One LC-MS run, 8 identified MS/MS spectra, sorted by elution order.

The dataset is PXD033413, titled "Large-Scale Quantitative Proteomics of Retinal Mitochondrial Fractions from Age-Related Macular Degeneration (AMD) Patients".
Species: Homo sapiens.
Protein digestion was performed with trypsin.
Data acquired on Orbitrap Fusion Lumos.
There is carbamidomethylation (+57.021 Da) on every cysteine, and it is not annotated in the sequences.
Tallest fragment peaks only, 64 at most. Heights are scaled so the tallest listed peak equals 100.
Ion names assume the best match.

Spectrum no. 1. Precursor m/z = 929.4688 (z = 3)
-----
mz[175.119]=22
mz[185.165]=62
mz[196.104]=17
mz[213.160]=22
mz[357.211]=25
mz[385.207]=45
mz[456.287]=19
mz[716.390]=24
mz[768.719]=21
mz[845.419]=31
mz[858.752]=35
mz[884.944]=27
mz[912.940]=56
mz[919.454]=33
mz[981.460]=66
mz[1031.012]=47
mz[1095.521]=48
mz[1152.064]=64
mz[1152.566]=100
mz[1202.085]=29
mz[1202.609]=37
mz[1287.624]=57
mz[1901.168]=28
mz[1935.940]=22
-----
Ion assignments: 175.119: y1+ +R | 716.390: y6+ | 845.419: y7+ +E | 912.940: y15++ | 981.460: y16++ +H | 1031.012: y17++ +V | 1095.521: y18++ +E | 1152.064: y19++ +I | 1287.624: y22++ +GDV | 858.752: y22+++ | 213.160: b2+ +VL | 385.207: b4+ +GD | 185.165: a2+ | 357.211: a4+ | 1152.566: y19++ isotope
ID: VLGDVIEVHGKHEERQDEHGFISR, high
Elemental formula: C120H188N38O39
Explained intensity: 75%
Bond coverage: 10 of 23
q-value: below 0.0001
Protein's organism: Homo sapiens

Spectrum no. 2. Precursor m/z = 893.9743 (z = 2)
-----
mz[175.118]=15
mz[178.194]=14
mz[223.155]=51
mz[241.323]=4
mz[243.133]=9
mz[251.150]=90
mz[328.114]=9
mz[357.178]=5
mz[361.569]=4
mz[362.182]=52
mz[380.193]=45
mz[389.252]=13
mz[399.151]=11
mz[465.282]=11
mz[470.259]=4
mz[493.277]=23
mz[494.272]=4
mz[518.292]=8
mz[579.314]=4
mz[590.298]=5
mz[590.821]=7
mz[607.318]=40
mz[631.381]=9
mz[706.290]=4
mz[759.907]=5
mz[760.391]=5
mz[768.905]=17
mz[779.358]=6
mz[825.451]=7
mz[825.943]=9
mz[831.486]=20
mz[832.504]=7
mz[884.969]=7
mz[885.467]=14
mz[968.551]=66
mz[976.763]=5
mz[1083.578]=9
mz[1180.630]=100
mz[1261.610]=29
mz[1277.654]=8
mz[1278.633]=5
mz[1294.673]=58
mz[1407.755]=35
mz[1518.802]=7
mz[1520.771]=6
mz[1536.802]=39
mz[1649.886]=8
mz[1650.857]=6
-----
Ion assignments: 175.118: y1+ +R | 389.252: y3+ +TL | 518.292: y4+ +E | 631.381: y5+ +I | 831.486: y7+ +SI | 968.551: y8+ +H | 1083.578: y9+ +D | 1180.630: y10+ +P | 590.821: y10++ | 1294.673: y11+ +N | 1407.755: y12+ +I | 1536.802: y13+ +E | 768.905: y13++ | 1649.886: y14+ +L | 825.451: y14++ | 251.150: b2+ +HL | 380.193: b3+ +E | 493.277: b4+ +I | 607.318: b5+ +N | 1277.654: y11-NH3+ | 1518.802: y13-H2O+ | 760.391: y13-NH3++ | 362.182: b3-H2O+ | 590.298: b5-NH3+ | 223.155: a2+ | 465.282: a4+ | 884.969: p-H2O++ | 885.467: p-NH3++ | 243.133: int(LE) | 357.178: int(EIN) | 470.259: int(LEIN)
ID: HLEINPDHSIIETLR, very high
Elemental formula: C78H127N23O25
Explained intensity: 86%
Bond coverage: 12 of 14
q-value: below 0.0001
Protein's organism: Homo sapiens

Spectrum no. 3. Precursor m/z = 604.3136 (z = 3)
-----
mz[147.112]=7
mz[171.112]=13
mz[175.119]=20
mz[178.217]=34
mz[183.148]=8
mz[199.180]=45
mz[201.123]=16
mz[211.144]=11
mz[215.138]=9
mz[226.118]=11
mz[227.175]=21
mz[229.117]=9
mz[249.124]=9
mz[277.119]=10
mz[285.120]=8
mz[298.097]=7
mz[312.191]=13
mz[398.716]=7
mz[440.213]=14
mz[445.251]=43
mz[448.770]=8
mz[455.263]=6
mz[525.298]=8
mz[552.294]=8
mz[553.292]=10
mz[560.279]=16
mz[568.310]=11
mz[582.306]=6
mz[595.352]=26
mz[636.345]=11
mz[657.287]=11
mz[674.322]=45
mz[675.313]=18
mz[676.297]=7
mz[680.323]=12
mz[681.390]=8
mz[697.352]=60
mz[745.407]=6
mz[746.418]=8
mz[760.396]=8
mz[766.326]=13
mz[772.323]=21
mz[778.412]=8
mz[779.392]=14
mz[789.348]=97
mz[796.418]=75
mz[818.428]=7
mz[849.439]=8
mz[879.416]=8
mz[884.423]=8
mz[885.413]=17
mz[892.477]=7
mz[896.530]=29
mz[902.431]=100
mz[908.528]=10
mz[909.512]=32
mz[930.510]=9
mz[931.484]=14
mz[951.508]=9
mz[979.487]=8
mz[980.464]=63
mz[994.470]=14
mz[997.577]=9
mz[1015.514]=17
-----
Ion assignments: 175.119: y1+ +R | 445.251: y4+ +GNV | 560.279: y5+ +D | 674.322: y6+ +N | 789.348: y7+ +D | 902.431: y8+ +L | 1015.514: y9+ +L | 229.117: b2+ +DL | 697.352: b6+ | 796.418: b7+ +V | 398.716: b7++ | 909.512: b8+ +L | 657.287: y6-NH3+ | 772.323: y7-NH3+ | 884.423: y8-H2O+ | 885.413: y8-NH3+ | 680.323: b6-NH3+ | 778.412: b7-H2O+ | 779.392: b7-NH3+ | 892.477: b8-NH3+ | 201.123: a2+ | 199.180: int(LL-CO) | 227.175: int(LL) | 440.213: int(PENV)
ID: DLKPENVLLDNDGNVR, very high
Elemental formula: C76H127N23O28
Explained intensity: 59%
Bond coverage: 9 of 15
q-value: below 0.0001
Protein's organism: Homo sapiens

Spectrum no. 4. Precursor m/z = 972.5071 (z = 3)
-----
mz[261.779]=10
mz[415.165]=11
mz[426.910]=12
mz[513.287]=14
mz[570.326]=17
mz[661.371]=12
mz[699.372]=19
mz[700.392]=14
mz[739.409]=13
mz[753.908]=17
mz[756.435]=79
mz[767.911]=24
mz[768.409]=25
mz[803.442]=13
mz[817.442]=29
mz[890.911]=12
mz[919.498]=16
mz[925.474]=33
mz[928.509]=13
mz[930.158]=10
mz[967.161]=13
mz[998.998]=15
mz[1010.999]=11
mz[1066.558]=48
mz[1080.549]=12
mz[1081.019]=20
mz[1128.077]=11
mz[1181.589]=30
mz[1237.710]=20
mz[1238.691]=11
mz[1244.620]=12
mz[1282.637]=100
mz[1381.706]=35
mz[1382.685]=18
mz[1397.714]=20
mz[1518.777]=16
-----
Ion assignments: 756.435: y7+ | 919.498: y8+ +Y | 1066.558: y9+ +F | 1181.589: y10+ +D | 1282.637: y11+ +T | 1381.706: y12+ +V | 1518.777: y13+ +H | 1128.077: y19++ | 661.371: b6+ | 513.287: b9++ +HNL | 1237.710: b11+ +LV | 699.372: b12++ +C | 767.911: b13++ +H | 817.442: b14++ +V | 925.474: b16++ +TD | 998.998: b17++ +F | 1080.549: b18++ +Y | 739.409: y7-NH3+ | 768.409: b13++ isotope
ID: KGPLQHHNLLVCHVTDFYPGSIQVR, high
Elemental formula: C131H203N39O35S
Explained intensity: 70%
Bond coverage: 10 of 24
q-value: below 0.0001
Protein's organism: Homo sapiens

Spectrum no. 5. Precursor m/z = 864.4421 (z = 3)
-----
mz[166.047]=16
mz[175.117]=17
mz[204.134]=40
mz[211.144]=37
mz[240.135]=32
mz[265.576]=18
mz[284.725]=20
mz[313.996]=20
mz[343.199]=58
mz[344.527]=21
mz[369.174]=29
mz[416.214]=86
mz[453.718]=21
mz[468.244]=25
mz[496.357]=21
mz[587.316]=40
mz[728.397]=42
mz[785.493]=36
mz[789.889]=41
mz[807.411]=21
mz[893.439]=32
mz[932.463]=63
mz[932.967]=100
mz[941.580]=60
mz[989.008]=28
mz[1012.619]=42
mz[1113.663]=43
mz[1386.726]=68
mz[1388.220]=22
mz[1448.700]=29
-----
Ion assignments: 204.134: y2+ +GK | 416.214: y4+ +PD | 932.463: y18++ | 989.008: y19++ +L | 240.135: b2+ +(-17.03)-QK | 369.174: b3+ +E | 468.244: b4+ +V | 728.397: b6+ +FL | 343.199: int(VKD) | 932.967: y18++ isotope
ID: (-17.03)-QKEVFLPSTPGLGMHVEVKDPDGK, high
Elemental formula: C116H183N29O36S
Explained intensity: 45%
Bond coverage: 7 of 23
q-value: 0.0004
Protein's organism: Homo sapiens

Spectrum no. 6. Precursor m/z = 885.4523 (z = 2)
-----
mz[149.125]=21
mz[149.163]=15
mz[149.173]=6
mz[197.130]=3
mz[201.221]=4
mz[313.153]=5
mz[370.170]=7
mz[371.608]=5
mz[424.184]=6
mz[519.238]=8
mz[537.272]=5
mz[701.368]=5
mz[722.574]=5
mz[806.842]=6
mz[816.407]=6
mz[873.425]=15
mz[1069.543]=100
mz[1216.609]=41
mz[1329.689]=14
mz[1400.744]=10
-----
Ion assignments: 519.238: y4+ | 816.407: y7+ +PVT | 873.425: y8+ +G | 1069.543: y10+ +PV | 1216.609: y11+ +F | 1329.689: y12+ +L | 1400.744: y13+ +A | 370.170: b4+ | 701.368: b7+ +ALF | 424.184: b5-NH3+ | 537.272: b6-NH3+ | 197.130: int(PV) | 313.153: int(PSQ)
ID: GPSQALFPVGPVTPSCR, high
Elemental formula: C78H124N22O23S
Explained intensity: 79%
Bond coverage: 7 of 16
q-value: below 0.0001
Protein's organism: Homo sapiens

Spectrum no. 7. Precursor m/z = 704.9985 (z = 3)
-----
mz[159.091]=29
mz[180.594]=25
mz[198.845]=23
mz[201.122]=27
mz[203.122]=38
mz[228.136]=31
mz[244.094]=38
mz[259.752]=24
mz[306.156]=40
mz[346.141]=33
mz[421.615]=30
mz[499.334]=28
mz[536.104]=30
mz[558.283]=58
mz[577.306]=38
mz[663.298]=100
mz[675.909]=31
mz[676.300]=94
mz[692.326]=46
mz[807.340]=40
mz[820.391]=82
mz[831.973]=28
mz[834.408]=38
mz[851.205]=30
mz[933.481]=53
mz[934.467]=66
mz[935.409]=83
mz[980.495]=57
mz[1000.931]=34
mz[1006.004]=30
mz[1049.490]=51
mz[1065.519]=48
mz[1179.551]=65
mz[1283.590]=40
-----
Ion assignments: 558.283: y5+ | 934.467: y8+ +TQF | 1065.519: y9+ +M | 676.300: b5+ | 807.340: b6+ +M | 935.409: b7+ +Q | 1179.551: b9+ +LM
ID: REDFQMQLMTQFPNAEK, high
Elemental formula: C91H141N25O29S2
Explained intensity: 30%
Bond coverage: 6 of 16
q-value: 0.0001
Protein's organism: Homo sapiens

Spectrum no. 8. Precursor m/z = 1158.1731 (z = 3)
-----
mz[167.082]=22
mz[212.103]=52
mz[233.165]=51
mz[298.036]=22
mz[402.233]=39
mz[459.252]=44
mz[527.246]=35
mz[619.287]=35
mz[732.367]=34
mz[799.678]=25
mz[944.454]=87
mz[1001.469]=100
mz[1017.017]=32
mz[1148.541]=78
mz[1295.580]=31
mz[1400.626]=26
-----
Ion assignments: 402.233: y4+ | 459.252: y5+ +G | 619.287: y6+ +C | 732.367: y7+ +I | 944.454: y9+ +PD | 1001.469: y10+ +G | 1148.541: y11+ +F | 1295.580: y12+ +M(+15.99) | 233.165: a2+ | 212.103: int(PN) | 527.246: int(PNSLD)
ID: LFPNSLDQTDMHGDSEYNIM(+15.99)FGPDICGPGTK, high
Elemental formula: C149H222N38O52S3
Explained intensity: 82%
Bond coverage: 8 of 30
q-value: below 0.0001
Protein's organism: Homo sapiens